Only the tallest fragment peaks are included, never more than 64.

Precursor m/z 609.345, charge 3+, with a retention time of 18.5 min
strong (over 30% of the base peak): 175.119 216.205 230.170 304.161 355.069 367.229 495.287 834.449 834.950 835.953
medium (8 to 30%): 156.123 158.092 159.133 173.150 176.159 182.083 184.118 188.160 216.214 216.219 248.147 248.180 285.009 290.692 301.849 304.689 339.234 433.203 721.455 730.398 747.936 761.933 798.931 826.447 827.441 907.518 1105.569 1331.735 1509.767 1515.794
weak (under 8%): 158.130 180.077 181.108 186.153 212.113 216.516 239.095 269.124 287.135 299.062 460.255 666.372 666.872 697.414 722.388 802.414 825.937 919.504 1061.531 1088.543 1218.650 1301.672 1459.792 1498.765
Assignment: [+229.1629]-HQLLGEK[+229.1629]EEER
Conf.: 0.99
Calculated mass: 1825.0100 Da
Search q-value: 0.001
Measured neutral mass: 1825.013 Da
Order not shown by the fragments: G5-E6, K7-E8
Fragment ions:
- y1, 175.119
- y2, 304.161
- y3, 433.203
- y5, 919.504
- y5++, 460.255
- y7, 1105.569
- y8, 1218.650
- y9, 1331.735
- y9++, 666.372
- y10, 1459.792
- y10++, 730.398
- b1, 367.229
- b1++, 184.118
- b2, 495.287
- b2++, 248.147
- b3++, 304.689
- b4, 721.455
- b6, 907.518
- b8++, 697.414
- b9++, 761.933
- y1-NH3, 158.092
- y2-NH3, 287.135
- y7-NH3, 1088.543
- a1, 339.234
- cleaved tag, 230.170
- y9++ isotope, 666.872

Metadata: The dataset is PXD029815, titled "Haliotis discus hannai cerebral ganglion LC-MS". Species of origin: Haliotis discus hannai. Digestion was done with trypsin. These are HCD spectra acquired on LTQ FT.